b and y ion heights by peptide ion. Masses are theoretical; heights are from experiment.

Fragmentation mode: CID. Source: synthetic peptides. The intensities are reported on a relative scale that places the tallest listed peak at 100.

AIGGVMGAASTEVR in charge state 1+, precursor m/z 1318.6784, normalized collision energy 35
403.23 | 1 = y3
504.28 | 16 = y4
529.28 | 8 = b6
586.30 | 12 = b7
591.31 | 33 = y5
657.34 | 32 = b8
662.35 | 34 = y6
728.38 | 38 = b9
733.38 | 26 = y7
790.41 | 73 = y8
815.41 | 23 = b10
916.46 | 5 = b11
921.45 | 54 = y9
1020.51 | 35 = y10
1045.50 | 29 = b12
1077.54 | 71 = y11
1134.56 | 100 = y12
1144.57 | 32 = b13
1247.64 | 30 = y13

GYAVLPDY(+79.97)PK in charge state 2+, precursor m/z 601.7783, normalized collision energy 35
221.09 | 9 = b2
244.17 | 1 = y2
292.13 | 26 = b3
391.20 | 29 = b4
456.22 | 1 = y7++
487.20 | 3 = y3
491.74 | 8 = y8++
504.28 | 58 = b5
573.27 | 2 = y9++
699.27 | 100 = y5
716.36 | 1 = b7
812.36 | 73 = y6
911.43 | 19 = y7
959.39 | 3 = b8
982.46 | 10 = y8

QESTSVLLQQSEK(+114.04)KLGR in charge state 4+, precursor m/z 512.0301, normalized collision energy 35
232.14 | 2 = y2
258.11 | 2 = b2
345.14 | 2 = b3
353.87 | 2 = y8+++
358.23 | 14 = y5++
396.55 | 8 = y9+++
422.75 | 6 = y6++
434.25 | 35 = y10+++
466.27 | 44 = y7++
471.94 | 45 = y11+++
473.32 | 2 = y4
504.97 | 10 = y12+++
530.30 | 23 = y8++
533.98 | 27 = y13+++
567.63 | 17 = b14+++
594.33 | 58 = y9++
596.67 | 32 = y15+++
605.33 | 3 = b15+++
632.29 | 8 = b6
639.68 | 2 = y16+++
650.87 | 100 = y10++
707.41 | 48 = y11++
745.37 | 9 = b7
756.95 | 4 = y12++
800.46 | 4 = y13++
931.53 | 2 = y7

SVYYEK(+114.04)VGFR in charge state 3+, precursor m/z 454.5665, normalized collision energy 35
187.11 | 10 = b2
322.19 | 2 = y2
350.17 | 2 = b3
360.71 | 4 = y5++
379.21 | 17 = y3
425.23 | 4 = y6++
442.71 | 3 = b6++
478.28 | 10 = y4
492.25 | 4 = b7++
506.76 | 9 = y7++
588.30 | 100 = y8++
642.28 | 2 = b5
849.46 | 1 = y6

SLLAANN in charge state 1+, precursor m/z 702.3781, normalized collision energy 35
247.10 | 12 = y2
314.21 | 17 = b3
318.14 | 31 = y3
385.24 | 25 = b4
389.18 | 49 = y4
456.28 | 100 = b5
502.26 | 59 = y5
570.32 | 93 = b6
615.35 | 3 = y6

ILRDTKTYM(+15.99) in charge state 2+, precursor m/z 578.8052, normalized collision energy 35
166.05 | 4 = y1
227.18 | 10 = b2
329.12 | 45 = y2
383.28 | 25 = b3
387.67 | 8 = y6++
414.75 | 12 = b7++
430.16 | 29 = y3
465.72 | 22 = y7++
496.28 | 63 = b8++
498.30 | 53 = b4
522.26 | 4 = y8++
558.26 | 14 = y4
599.35 | 16 = b5
659.31 | 33 = y5
727.45 | 100 = b6
774.33 | 12 = y6
828.49 | 14 = b7
930.43 | 6 = y7
991.56 | 55 = b8

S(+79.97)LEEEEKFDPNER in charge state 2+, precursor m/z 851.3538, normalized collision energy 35
410.13 | 1 = b3
418.20 | 1 = y3
463.18 | 2 = b7++
515.26 | 100 = y4
536.72 | 1 = b8++
582.27 | 1 = y9++
630.28 | 11 = y5
646.79 | 12 = y10++
668.22 | 1 = b5
699.78 | 8 = b11++
711.31 | 11 = y11++
767.85 | 15 = y12++
777.35 | 15 = y6
797.26 | 1 = b6
905.45 | 7 = y7
925.36 | 1 = b7
1034.49 | 6 = y8
1072.42 | 3 = b8
1163.53 | 3 = y9
1187.45 | 35 = b9
1292.58 | 3 = y10
1527.59 | 1 = b12